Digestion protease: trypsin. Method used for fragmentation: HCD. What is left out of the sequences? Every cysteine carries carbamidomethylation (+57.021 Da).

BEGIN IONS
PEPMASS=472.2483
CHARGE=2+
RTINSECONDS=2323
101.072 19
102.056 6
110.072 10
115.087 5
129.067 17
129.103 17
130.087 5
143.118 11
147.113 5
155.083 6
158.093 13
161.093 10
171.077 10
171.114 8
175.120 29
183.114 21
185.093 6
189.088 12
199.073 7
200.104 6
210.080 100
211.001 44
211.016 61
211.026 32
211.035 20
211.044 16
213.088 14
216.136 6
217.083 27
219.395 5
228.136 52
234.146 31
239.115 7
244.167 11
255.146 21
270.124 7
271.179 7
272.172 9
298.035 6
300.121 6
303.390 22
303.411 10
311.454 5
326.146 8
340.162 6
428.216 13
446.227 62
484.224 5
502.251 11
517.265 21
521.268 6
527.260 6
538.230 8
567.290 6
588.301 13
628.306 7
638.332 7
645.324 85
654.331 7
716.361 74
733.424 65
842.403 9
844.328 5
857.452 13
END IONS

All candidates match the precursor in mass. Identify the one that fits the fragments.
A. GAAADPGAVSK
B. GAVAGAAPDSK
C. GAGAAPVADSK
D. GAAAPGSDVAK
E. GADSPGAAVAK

Answer: B
Per candidate, the matched b and y ions number 4 for A, 9 for B, 3 for C, 3 for D and 2 for E.

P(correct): 0.99
Fragment matches: 147.113 = y(1) +K, 234.146 = y(2) +S, 446.227 = y(4) +PD, 517.265 = y(5) +A, 588.301 = y(6) +A, 645.324 = y(7) +G, 716.361 = y(8) +A, 129.067 = b(2) +GA, 228.136 = b(3) +V, 129.103 = y(1)-H2O, 130.087 = y(1)-NH3, 216.136 = y(2)-H2O, 428.216 = y(4)-H2O, 101.072 = a(2), 200.104 = int. AGA, 300.121 = int. PDS